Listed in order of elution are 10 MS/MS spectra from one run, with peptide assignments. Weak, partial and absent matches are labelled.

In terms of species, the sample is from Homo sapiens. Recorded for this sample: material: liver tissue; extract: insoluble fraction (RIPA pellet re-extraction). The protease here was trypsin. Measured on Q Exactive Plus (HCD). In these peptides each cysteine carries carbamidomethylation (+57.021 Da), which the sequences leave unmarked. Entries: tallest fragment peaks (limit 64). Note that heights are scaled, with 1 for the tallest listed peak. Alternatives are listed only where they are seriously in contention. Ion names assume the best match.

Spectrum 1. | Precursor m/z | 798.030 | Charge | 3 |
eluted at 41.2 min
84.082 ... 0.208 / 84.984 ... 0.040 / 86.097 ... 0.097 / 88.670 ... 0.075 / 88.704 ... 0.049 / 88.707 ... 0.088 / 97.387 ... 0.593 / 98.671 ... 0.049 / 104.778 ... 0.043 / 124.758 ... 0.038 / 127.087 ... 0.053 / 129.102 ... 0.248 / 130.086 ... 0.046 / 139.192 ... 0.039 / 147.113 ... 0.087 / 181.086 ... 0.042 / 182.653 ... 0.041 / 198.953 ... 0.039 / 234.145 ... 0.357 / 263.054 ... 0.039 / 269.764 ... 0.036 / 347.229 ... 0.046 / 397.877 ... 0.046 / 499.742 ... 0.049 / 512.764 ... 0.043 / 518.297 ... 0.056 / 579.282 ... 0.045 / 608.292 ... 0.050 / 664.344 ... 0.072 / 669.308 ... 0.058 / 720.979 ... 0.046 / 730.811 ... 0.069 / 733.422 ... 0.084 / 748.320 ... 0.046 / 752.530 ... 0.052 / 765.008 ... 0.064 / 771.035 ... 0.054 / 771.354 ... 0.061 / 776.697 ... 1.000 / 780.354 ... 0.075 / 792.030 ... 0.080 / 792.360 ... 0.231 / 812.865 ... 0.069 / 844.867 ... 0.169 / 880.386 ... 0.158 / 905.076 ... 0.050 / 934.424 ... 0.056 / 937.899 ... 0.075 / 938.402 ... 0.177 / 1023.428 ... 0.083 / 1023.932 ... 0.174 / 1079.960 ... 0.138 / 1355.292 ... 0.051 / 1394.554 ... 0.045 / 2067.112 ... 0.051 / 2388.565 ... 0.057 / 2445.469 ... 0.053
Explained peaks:
mz,ion
84.082,immonium K-NH3
86.097,immonium L/I
129.102,y1-H2O
130.086,y1-NH3
147.113,y1
234.145,y2
347.229,y3
499.742,b8^2+
518.297,y5
730.811,b12^2+
776.697,p-CH4SO^3+
792.030,p-H2O^3+
792.360,p-NH3^3+
844.867,b14^2+
880.386,b15^2+
937.899,b16^2+
1023.428,b18^2+
1023.932,b18^2+ M+1
Assignment: RQAQQDRDEM(+15.99)ADEVAN(+0.98)GNLSK
Chance of being right: 0.90
Formula: C93H154N32O40S
Backbone bonds with an ion: 8 of 20
Organism: Homo sapiens
Order taken from the database: R1-D8, E9-D12, E13-V14, G17-N18

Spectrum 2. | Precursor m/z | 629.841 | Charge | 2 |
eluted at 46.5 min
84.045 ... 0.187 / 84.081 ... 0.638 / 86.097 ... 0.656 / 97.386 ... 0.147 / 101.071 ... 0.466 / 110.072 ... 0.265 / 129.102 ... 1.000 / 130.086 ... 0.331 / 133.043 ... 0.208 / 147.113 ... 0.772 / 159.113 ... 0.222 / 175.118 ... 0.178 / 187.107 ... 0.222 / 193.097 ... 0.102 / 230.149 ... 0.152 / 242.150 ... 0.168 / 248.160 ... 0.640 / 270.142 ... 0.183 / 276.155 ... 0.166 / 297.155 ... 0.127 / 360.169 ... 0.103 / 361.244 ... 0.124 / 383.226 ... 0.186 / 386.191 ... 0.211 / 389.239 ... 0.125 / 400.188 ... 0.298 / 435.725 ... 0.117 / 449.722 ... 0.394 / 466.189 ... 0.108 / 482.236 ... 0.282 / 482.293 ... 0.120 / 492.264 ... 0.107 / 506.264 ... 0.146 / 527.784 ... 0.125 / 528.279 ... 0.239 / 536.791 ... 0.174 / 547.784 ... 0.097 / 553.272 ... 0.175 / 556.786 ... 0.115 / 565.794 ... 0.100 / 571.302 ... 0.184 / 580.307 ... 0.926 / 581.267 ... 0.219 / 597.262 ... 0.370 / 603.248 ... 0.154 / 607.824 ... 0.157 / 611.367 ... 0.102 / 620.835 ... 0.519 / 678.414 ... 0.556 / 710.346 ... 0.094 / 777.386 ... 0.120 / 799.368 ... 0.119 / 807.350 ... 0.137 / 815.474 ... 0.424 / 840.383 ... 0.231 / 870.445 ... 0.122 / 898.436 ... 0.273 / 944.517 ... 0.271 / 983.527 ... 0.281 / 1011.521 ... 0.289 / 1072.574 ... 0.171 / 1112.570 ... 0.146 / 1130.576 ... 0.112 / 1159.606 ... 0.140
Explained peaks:
mz,ion
84.045,immonium Q-NH3
84.081,immonium K-NH3
86.097,immonium L/I
101.071,immonium Q
110.072,immonium H
129.102,y1-H2O
130.086,y1-NH3
147.113,y1
159.113,a2
187.107,b2
230.149,y2-H2O
248.160,y2
297.155,b3-H2O
361.244,y3
400.188,b7^2+
449.722,b8^2+
466.189,b4
506.264,b9^2+
527.784,y9-H2O^2+
528.279,y9-NH3^2+
536.791,y9^2+
547.784,b10-H2O^2+
556.786,b10^2+
571.302,y10-H2O^2+
580.307,y10^2+
603.248,b5
620.835,p-H2O^2+
799.368,b7
870.445,a8
898.436,b8
944.517,y8
983.527,a9
1011.521,b9
1072.574,y9
1112.570,b10
1159.606,y10
Assignment: VSQEHPVVLTK + a sodium ion in place of a proton (+21.982 Da) (site open)
Chance of being right: 0.90
Organism: Homo sapiens

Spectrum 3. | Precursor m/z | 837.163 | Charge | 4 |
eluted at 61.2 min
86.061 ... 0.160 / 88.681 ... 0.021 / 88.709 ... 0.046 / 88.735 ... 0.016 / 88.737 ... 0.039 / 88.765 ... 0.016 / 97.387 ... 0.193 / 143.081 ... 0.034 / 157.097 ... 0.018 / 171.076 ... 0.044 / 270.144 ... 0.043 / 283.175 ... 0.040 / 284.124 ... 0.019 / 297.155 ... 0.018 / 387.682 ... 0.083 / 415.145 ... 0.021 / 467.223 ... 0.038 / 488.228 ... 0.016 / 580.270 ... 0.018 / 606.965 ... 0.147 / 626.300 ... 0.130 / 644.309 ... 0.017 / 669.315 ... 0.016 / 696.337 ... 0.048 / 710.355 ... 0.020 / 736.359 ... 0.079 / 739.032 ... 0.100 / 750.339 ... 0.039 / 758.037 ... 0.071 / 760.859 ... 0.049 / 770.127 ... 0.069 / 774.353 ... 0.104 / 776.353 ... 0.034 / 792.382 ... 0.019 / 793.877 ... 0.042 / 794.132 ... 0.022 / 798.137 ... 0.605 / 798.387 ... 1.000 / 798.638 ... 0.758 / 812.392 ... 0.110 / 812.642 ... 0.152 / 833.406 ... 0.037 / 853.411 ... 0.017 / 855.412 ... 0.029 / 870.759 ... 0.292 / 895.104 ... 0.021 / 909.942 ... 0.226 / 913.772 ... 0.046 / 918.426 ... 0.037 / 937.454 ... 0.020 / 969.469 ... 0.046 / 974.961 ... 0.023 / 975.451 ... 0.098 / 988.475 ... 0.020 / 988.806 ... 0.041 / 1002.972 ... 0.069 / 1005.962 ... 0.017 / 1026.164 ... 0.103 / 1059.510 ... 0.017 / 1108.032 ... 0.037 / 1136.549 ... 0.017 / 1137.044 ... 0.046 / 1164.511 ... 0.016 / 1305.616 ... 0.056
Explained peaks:
mz,ion
157.097,b2
270.144,b3
284.124,internal GP(+15.99)P(+15.99)
297.155,internal PAGA
467.223,internal P(+15.99)GPAGA
606.965,y18^3+
626.300,y6
696.337,y14^2+
736.359,b9
739.032,y22^3+
758.037,y23^3+
760.859,y15^2+
798.137,y34^4+
798.387,y34^4+ M+1
798.638,y34^4+ M+2
812.392,y35^4+
812.642,y35^4+ M+1
833.406,b10
853.411,y17^2+
870.759,y27^3+
909.942,y18^2+
969.469,y31^3+
988.475,y32^3+
988.806,y32^3+ M+1
1002.972,y20^2+
1026.164,y33^3+
1059.510,y21^2+
1108.032,y22^2+
1136.549,y23^2+
1305.616,y27^2+
Assignment: VGP(+15.99)P(+15.99)GPAGAPGP(+15.99)AGPLGEP(+15.99)GKEGPP(+15.99)GLRGDP(+15.99)GSHGR
Chance of being right: 0.25
Alternative assignments: VGP(+15.99)P(+15.99)GPAGAP(+15.99)GPAGPLGEP(+15.99)GKEGP(+15.99)PGLRGDP(+15.99)GSHGR (confidence 0.15); something unlisted (confidence 0.60)
The site of the modification is ambiguous.

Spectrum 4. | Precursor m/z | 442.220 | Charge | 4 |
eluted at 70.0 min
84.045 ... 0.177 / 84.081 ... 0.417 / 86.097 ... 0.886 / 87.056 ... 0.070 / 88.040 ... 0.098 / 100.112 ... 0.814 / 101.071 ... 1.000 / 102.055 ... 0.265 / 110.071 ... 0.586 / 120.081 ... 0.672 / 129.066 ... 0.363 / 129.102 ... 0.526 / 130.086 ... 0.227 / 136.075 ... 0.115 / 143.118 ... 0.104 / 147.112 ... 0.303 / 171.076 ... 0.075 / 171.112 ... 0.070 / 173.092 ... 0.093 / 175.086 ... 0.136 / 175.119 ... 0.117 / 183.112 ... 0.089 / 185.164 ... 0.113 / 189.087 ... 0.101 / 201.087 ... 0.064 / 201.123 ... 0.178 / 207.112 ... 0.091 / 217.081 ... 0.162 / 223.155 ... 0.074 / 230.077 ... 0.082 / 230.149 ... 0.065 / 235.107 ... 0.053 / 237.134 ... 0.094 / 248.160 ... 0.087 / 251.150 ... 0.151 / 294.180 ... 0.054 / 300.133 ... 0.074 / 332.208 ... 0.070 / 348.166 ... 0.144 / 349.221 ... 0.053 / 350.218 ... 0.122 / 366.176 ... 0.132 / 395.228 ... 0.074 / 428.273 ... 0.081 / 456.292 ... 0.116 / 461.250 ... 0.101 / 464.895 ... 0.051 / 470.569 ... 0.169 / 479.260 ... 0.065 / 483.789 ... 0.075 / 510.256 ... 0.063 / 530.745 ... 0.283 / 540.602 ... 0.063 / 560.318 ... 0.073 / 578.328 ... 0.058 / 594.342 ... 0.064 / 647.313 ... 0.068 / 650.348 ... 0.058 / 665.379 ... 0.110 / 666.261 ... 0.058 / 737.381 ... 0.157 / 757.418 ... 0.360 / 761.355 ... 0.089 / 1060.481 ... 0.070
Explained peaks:
mz,ion
84.045,immonium E-H2O
84.081,immonium K-NH3
86.097,immonium L/I
87.056,immonium N
88.040,immonium D
101.071,a2
102.055,immonium E
110.071,immonium H
120.081,immonium F
129.066,b2
129.102,y1-H2O
130.086,y1-NH3
147.112,y1
173.092,internal AE-CO
201.087,internal AE
223.155,internal HL-CO
230.149,y2-H2O
237.134,internal VH
248.160,y2
251.150,internal HL
300.133,internal P(+15.99)W
348.166,internal EVH-H2O
350.218,internal VHL
366.176,internal EVH
395.228,y3
470.569,y11^3+
479.260,internal EVHL
510.256,y4
530.745,y8^2+
647.313,y5
666.261,internal P(+15.99)WNHD
761.355,y6
1060.481,y8
Assignment: GAEVHLVP(+15.99)WNHDFTK
Chance of being right: 0.45
Alternative assignments: GAEVHLVPW(+15.99)NHDFTK (confidence 0.25); something unlisted (confidence 0.30)
The site of the modification is ambiguous.

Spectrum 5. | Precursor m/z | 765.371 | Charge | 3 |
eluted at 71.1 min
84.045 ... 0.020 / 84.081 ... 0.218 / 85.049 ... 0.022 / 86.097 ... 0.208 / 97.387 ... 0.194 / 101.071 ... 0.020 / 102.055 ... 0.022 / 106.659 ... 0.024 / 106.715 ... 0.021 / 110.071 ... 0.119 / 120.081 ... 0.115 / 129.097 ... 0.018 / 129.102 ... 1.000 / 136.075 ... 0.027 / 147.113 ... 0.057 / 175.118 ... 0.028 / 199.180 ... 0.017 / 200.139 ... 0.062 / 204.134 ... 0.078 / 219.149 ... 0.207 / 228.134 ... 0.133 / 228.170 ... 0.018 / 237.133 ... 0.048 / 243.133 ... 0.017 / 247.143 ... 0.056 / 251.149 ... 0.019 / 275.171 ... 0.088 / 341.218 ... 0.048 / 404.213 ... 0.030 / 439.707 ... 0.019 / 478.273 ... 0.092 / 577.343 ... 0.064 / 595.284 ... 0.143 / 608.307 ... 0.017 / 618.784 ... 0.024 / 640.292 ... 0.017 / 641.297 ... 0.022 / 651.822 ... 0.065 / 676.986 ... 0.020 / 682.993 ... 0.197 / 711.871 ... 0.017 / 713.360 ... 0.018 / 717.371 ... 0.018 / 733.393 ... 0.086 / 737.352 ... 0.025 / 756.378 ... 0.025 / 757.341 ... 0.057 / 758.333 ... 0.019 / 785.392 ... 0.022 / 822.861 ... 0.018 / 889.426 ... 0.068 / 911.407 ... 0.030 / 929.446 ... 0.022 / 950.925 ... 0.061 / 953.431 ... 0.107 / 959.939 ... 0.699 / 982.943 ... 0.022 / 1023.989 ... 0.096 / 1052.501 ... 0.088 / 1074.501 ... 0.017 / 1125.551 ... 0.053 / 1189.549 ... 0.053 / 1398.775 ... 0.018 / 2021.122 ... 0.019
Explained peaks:
mz,ion
84.045,immonium E-H2O
84.081,immonium K-NH3
86.097,immonium L/I
102.055,immonium E
120.081,immonium F
129.102,y1-H2O
136.075,immonium Y
147.113,y1
204.134,y2
219.149,a2
228.134,b4-NH3^2+
228.170,internal VK
247.143,b2
275.171,y3
404.213,y4
640.292,y18^3+
682.993,y19^3+
717.371,y7
911.407,y17^2+
929.446,y9
959.939,y18^2+
1023.989,y19^2+
1074.501,y10-H2O
Assignment: FVKPGAENSRDYPDLAEEAGK picked at isotope +1
Chance of being right: 0.90
Formula: C100H153N27O35
Backbone bonds with an ion: 9 of 20
Organism: Homo sapiens
Order taken from the database: F1-V2, G5-Y12, P13-D14, L15-E17

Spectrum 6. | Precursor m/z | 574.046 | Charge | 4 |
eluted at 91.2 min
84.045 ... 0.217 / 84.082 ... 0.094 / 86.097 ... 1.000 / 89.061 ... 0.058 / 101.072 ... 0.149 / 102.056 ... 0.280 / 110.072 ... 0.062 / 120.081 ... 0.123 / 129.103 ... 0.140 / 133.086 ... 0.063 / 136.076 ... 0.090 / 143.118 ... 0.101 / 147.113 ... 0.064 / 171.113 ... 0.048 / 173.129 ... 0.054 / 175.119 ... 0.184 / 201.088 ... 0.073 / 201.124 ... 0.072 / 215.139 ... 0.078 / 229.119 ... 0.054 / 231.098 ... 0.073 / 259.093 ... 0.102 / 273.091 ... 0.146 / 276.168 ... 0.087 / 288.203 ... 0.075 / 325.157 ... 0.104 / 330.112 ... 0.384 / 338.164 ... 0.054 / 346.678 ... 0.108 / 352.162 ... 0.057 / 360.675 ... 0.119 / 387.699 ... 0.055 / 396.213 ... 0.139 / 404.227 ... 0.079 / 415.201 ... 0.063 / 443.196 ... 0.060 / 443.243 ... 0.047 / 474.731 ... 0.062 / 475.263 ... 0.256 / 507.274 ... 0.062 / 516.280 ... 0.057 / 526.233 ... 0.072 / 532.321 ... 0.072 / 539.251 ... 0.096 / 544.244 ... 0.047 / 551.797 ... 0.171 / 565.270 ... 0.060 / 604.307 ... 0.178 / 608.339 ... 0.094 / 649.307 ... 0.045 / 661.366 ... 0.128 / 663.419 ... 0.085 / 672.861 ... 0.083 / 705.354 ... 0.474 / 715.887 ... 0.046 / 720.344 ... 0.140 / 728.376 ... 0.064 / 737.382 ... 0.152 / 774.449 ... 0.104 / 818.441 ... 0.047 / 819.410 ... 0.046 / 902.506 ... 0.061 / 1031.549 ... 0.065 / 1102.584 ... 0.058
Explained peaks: none
Assignment: no peptide assigned

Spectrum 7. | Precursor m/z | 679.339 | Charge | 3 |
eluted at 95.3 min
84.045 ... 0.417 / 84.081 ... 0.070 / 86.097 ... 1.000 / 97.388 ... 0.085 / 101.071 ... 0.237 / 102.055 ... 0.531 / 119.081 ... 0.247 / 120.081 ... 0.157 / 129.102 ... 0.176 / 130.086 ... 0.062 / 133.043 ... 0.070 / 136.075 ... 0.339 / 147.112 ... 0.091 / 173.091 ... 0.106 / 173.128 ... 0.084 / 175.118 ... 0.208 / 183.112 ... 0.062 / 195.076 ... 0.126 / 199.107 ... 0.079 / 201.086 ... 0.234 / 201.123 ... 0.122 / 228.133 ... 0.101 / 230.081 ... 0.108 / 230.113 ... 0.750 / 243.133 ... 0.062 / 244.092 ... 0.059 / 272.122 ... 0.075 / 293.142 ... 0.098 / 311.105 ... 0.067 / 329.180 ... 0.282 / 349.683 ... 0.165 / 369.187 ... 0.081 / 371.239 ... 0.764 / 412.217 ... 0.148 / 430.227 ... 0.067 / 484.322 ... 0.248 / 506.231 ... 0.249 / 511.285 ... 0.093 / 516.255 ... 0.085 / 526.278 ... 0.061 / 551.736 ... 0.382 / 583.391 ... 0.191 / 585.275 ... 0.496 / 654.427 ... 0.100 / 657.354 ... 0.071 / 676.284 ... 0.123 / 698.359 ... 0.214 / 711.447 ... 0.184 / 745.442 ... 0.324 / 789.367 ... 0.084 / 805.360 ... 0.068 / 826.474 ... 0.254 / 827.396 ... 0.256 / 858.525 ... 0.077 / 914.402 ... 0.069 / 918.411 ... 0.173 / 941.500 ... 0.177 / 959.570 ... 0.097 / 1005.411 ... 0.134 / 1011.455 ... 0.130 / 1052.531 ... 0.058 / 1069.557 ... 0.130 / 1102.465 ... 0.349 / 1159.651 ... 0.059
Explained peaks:
mz,ion
84.045,immonium Q-NH3
86.097,immonium L/I
101.071,immonium Q
136.075,immonium Y
173.128,internal VT-CO
175.118,y1
183.112,internal VT-H2O
201.123,internal VT
228.133,internal QV
230.113,b2
244.092,internal QD
311.105,internal YM(+15.99)
329.180,b3
371.239,y3
412.217,b4-H2O
430.227,b4
484.322,y4
511.285,b5-H2O
526.278,y10-H2O^2+
583.391,y5
654.427,y6
657.354,b6
711.447,y7
826.474,y8
941.500,y9
1052.531,y10-NH3
1069.557,y10
Assignment: TQVTVQYM(+15.99)QDN(+0.98)GAVIPVR
Chance of being right: 0.99
Formula: C87H142N24O30S
Backbone bonds with an ion: 13 of 17
Organism: Homo sapiens
Order taken from the database: T1-Q2, V5-Q6, Y7-M8, P16-V17

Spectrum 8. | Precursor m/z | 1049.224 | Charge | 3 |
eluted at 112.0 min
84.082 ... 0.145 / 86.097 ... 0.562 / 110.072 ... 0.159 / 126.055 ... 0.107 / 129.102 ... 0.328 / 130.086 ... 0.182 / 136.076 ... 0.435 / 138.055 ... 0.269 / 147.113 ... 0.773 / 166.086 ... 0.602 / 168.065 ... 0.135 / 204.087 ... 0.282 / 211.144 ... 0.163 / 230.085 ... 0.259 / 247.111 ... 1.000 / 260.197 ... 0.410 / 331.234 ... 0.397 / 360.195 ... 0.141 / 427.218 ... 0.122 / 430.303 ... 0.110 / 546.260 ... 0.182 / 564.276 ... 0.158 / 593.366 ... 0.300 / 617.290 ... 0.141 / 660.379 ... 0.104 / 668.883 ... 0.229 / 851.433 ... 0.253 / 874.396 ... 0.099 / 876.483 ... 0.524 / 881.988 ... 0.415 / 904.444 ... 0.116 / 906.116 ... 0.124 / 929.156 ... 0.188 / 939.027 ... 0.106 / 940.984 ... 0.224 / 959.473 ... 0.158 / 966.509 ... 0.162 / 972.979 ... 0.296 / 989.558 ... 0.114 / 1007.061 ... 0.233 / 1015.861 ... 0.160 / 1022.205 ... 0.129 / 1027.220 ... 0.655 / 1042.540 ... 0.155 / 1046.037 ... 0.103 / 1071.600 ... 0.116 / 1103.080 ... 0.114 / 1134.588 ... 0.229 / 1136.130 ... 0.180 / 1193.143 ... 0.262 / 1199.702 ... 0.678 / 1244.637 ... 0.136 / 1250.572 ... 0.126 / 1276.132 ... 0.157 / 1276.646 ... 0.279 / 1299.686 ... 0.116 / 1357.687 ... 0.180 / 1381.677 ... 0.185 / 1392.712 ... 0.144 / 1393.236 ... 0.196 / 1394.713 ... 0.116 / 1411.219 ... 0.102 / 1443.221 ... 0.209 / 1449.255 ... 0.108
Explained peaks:
mz,ion
84.082,immonium K-NH3
86.097,immonium L/I
110.072,immonium H
129.102,y1-H2O
130.086,y1-NH3
136.076,immonium Y
147.113,y1
211.144,internal LP
247.111,b2
260.197,y2
331.234,y3
360.195,b3
427.218,internal PTLD
430.303,y4
546.260,b5
564.276,internal PTLDH
593.366,y5
617.290,internal PADYVA
668.883,y12^2+
874.396,b8
876.483,y8
881.988,y16^2+
904.444,b16^2+
972.979,b17^2+
989.558,y9
1007.061,y18^2+
1027.220,p-CH4SO^3+
1042.540,p-H2O^3+
1134.588,b20^2+
1193.143,y21^2+
1199.702,y11
1250.572,b11-H2O
1357.687,b24^2+
1381.677,b12
Assignment: VM(+15.99)IGENVDEKHLPTLDHPIIPADYVAIK picked at isotope +2
Chance of being right: 0.99
Formula: C142H227N35O43S
Backbone bonds with an ion: 16 of 27
Organism: Homo sapiens
Order taken from the database: V1-M2, G4-E5, N6-V7, E9-K10, H11-L12, P13-D16, P18-I19, P21-D23

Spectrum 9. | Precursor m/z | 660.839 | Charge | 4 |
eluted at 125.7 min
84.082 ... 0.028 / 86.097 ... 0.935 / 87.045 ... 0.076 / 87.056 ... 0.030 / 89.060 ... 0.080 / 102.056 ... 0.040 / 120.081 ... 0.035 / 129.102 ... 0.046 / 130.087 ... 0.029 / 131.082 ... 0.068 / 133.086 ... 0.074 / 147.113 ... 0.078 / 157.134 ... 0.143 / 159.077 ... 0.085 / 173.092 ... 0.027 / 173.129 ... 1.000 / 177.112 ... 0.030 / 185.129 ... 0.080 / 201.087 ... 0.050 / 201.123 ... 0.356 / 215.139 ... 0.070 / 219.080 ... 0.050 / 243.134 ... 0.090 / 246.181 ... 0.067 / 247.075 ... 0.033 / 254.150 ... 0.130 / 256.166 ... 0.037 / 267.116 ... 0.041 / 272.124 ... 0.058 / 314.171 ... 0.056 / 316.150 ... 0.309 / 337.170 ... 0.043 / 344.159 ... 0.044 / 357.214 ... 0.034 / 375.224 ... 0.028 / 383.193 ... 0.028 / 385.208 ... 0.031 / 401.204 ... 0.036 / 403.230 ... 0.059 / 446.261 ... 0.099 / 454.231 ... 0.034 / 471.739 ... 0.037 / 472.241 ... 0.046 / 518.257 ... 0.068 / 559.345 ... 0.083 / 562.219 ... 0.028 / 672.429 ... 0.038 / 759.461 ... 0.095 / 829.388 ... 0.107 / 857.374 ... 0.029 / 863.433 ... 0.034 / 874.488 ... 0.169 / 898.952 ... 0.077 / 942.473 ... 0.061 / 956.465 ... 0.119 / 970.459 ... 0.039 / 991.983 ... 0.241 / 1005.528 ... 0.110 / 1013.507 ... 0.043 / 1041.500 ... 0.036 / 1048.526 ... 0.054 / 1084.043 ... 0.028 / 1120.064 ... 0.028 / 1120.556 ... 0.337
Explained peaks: none
Assignment: unassigned

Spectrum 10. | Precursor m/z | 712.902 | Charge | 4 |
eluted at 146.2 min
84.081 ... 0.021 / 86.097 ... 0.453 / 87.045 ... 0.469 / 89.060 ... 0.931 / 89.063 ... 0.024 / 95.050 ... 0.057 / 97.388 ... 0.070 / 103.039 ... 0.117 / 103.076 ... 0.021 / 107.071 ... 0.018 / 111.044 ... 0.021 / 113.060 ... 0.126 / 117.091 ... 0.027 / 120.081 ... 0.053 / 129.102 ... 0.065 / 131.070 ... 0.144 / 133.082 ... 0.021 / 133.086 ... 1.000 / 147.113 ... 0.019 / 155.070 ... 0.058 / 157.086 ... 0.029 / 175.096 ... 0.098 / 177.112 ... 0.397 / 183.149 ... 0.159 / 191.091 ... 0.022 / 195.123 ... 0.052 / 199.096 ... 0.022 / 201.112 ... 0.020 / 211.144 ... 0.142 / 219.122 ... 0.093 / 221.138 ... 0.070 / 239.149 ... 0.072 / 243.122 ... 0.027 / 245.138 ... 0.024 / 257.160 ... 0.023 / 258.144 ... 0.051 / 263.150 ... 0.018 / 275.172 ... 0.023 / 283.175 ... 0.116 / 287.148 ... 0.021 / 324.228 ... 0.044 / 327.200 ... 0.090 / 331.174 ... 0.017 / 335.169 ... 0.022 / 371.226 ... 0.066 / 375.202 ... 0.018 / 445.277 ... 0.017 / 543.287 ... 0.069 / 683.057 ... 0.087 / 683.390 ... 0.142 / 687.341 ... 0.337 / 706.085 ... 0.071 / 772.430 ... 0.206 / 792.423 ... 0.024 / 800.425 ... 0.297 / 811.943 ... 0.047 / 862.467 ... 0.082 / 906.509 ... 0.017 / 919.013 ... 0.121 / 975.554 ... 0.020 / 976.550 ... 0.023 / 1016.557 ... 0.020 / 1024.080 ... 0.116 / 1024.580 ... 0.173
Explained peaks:
mz,ion
84.081,immonium K-NH3
86.097,immonium L/I
120.081,immonium F
129.102,y1-H2O
147.113,y1
257.160,y2-H2O
258.144,y2-NH3
275.172,y2
324.228,internal IPL
335.169,b7-H2O^2+
375.202,internal FQV
445.277,y4
543.287,b5
683.057,y18^3+
683.390,y18^3+ M+1
687.341,b7
772.430,a8
792.423,y7
800.425,b8
811.943,y14^2+
862.467,y15^2+
919.013,y16^2+
975.554,y17^2+
1024.080,y18^2+
1024.580,y18^2+ M+1
Assignment: RTAVDSGIPLLTNFQVTKLFAEAVQK picked at isotope +2
Chance of being right: 0.90
Formula: C129H212N34O38
Backbone bonds with an ion: 11 of 25
Organism: Homo sapiens
Order taken from the database: R1-D5, S6-G7, N13-L19, F20-E22, A23-V24